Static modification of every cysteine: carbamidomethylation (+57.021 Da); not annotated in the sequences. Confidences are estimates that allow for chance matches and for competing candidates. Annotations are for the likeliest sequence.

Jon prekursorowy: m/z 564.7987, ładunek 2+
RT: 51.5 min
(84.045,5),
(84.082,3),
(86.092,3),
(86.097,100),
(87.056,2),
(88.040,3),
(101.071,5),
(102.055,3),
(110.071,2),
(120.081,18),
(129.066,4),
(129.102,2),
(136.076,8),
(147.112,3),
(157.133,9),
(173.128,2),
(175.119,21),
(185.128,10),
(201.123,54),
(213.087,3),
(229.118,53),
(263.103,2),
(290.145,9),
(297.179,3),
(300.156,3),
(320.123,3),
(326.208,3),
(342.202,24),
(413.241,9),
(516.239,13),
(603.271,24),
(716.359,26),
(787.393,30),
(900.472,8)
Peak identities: 175.12 -> y1 +R, 290.15 -> y2 +D, 516.24 -> y4 +PE, 603.27 -> y5 +S, 716.36 -> y6 +L, 787.39 -> y7 +A, 900.47 -> y8 +L, 229.12 -> b2 +DL, 342.20 -> b3 +L, 413.24 -> b4 +A, 88.04 -> a1, 201.12 -> a2, 157.13 -> internal LA-CO, 185.13 -> internal LA, 84.05 -> E-H2O immonium, 86.10 -> L/I immonium, 102.06 -> E immonium
Shortlist: {"DLLALSPEDR": "almost certain"}
Molecular formula: C48H81N13O18
Mass error: +0.5 ppm
Intensity explained: 85%
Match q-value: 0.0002
Protein: Probable ATP-dependent transporter SufC (sufC, P77499)
Residues: 66-75
Protein's organism: Escherichia coli
Observed mass: 1127.583 Da

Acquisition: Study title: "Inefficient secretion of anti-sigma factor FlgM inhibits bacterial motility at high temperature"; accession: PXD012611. Biological source: Escherichia coli. The sample: run type: fraction series; material: cells; pool: peptides of all growth temperatures (37°C and 42°C); extract: high pH reversed-phase peptide fraction. Enzyme used for proteolysis: trypsin. The experiment used Q Exactive as its mass spectrometer.